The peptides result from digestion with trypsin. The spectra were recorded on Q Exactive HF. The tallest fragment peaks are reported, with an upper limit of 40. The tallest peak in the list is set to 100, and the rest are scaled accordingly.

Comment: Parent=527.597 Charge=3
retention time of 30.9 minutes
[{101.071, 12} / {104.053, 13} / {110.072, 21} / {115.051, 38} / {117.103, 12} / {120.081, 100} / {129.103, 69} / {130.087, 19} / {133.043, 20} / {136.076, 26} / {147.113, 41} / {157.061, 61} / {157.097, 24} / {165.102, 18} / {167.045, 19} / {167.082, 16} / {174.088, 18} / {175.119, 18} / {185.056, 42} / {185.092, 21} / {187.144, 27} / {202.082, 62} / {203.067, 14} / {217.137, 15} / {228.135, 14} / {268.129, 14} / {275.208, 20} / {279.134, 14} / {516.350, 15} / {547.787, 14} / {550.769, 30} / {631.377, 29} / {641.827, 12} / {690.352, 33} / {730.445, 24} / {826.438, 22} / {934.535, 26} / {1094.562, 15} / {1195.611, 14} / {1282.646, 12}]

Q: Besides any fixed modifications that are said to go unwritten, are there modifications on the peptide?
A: Yes. Modification list: carbamidomethylation on C6.

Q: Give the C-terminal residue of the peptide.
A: K, lysine.

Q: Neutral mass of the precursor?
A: 1579.769 Da = 3 × (m/z − 1.00728).

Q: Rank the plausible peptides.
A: SNPSTC[Carbamidomethyl]GFVDQLKK [very high]

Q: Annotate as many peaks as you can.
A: 120.081 (F immonium), 129.103 (y1-H2O), 202.082 (b2), 185.056 (b2-NH3), 147.113 (y1), 690.352 (y12^2), 631.377 (y5), 934.535 (y8), 157.097 (internal-PS-CO), 730.445 (y6), 185.092 (internal-PS), 133.043 (C(cam) immonium), 275.208 (y2), 130.087 (y1-NH3), 174.088 (a2), 167.082 (internal-PS-H2O), 1094.562 (y9), 516.350 (y4), 547.787 (y9^2), 1195.611 (y10), 101.071 (Q immonium), 641.827 (y11^2), 1282.646 (y11)

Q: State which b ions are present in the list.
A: b2.

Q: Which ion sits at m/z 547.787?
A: That peak, m/z 547.787, is y9^2: the last 9 residues (CGFVDQLKK), charge 2+.

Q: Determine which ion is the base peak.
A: What appears at m/z 120.081 is F immonium, namely the immonium ion of phenylalanine.

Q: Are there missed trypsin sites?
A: The chain stayed uncut after K13, which makes 1.